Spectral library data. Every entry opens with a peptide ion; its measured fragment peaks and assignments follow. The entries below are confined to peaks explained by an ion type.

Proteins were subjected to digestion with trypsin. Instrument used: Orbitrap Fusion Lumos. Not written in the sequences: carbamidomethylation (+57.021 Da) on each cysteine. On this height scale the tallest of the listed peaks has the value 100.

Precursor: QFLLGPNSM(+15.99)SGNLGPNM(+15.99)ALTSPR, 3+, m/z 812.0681
175.119  18 [y1]
248.139  13 [a2]
255.146  9 [y2-NH3]
258.122  10 [b2-H2O]
272.171  15 [y2]
276.135  20 [b2]
359.203  20 [y3]
371.207  9 [b3-H2O]
372.191  13 [b3-NH3]
389.218  29 [b3]
460.251  31 [y4]
573.334  20 [y5]
644.369  20 [y6]
791.408  14 [y7]
905.441  14 [y8]
938.499  36 [y9-CH4SO]
995.522  100 [y10-CH4SO]
1002.491  17 [y9]
1059.517  57 [y10]
Certainty: very strong